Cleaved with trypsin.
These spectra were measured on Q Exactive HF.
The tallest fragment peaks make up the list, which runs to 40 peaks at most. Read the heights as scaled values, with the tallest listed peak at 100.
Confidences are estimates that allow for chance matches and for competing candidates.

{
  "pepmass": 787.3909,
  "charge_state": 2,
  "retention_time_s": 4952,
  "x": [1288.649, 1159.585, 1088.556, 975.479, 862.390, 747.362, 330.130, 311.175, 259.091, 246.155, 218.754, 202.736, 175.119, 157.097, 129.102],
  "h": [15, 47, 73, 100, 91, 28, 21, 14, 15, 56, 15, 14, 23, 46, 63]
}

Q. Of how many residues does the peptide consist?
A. Length: 15 residues.

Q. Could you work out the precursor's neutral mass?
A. 1572.767 Da = 2 × (m/z − 1.00728).

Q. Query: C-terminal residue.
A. Arginine, R.

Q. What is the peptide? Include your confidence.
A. GVEEALLDTAEAEAR [99%]

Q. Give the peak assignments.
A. [(175.119, "y1+"), (246.155, "y2+"), (747.362, "y7+"), (862.390, "y8+"), (975.479, "y9+"), (1088.556, "y10+"), (1159.585, "y11+"), (1288.649, "y12+"), (157.097, "b2+"), (129.102, "a2+"), (259.091, "EE internal"), (330.130, "EEA internal")]

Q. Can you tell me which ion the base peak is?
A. You are looking at y9+ at m/z 975.479, which corresponds to the last 9 residues (LDTAEAEAR), charge 1+.

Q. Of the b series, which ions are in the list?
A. b2.